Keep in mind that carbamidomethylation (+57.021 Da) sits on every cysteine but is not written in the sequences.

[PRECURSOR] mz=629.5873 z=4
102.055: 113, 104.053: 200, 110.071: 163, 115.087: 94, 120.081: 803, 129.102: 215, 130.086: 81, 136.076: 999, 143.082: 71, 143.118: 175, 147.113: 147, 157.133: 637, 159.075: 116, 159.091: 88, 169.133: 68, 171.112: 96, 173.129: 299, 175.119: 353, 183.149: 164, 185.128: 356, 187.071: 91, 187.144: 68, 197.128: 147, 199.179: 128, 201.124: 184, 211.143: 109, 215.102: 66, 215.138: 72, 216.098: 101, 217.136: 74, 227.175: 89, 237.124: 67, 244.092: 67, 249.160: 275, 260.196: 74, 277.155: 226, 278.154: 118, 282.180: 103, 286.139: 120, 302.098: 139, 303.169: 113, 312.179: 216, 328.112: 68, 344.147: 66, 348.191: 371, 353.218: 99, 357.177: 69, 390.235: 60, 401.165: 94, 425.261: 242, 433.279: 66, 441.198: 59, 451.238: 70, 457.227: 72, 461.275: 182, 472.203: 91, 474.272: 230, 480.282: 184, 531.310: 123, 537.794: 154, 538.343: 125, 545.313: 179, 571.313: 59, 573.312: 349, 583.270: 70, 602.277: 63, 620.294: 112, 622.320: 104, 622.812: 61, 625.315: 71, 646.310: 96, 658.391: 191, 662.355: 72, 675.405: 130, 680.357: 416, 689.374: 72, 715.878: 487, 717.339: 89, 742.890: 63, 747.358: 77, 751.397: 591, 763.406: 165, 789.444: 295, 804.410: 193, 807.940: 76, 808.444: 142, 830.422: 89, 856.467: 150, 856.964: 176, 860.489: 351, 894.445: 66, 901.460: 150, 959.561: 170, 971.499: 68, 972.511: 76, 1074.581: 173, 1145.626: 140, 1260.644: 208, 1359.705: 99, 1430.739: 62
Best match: ALYLLDDPLAAVDADVANHLLHR
Estimated probability: 99%
Mods: none | Elemental formula: C113H179N31O34 | Calculated monoisotopic mass: 2514.3231 Da | Mass error: -1.2 ppm | Intensity explained: 68% | Cleavages seen: 20 of 22 | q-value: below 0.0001 | Precursor neutral mass: 2514.320 Da | Order taken from the database: A1-L2
Peak annotations:
110.071,Imm-H
115.087,int AA-CO
136.076,Imm-Y
143.082,int AA
143.118,int AV-CO
157.133,a2
159.075,int DA-CO
171.112,int AV
175.119,y1
183.149,int PL-CO
185.128,b2
187.071,int DA
199.179,int LL-CO
211.143,int PL
215.102,int VD
227.175,int LL
249.160,int LY-CO
277.155,int LY
282.180,int PLA
286.139,int AVD
302.098,int DAD
312.179,y2
328.112,int DDP
344.147,int LDD
348.191,b3
353.218,int PLAA
357.177,int AAVD
401.165,int VDAD
425.261,y3
433.279,a4
441.198,int LDDP
457.227,int LLDD
461.275,b4
480.282,y8^2+
537.794,y9^2+
538.343,y4
571.313,y16^3+
573.312,y10^2+
622.320,y11-NH3^2+
675.405,y5
680.357,y12^2+
715.878,y13^2+
742.890,y14-NH3^2+
751.397,y14^2+
789.444,y6
804.410,b7
807.940,y15^2+
808.444,y15^2+ isotope
856.467,y16^2+
856.964,y16^2+ isotope
860.489,y7
901.460,b8
959.561,y8
971.499,y18^2+
1074.581,y9
1145.626,y10
1260.644,y11
1359.705,y12
1430.739,y13

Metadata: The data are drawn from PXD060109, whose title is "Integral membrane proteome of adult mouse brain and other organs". Sample origin: Mus musculus. Recorded for this sample: genotype: wild type; material: intestine; extract: integral membrane fraction (carbonate-extracted); time: adult. Digested with trypsin.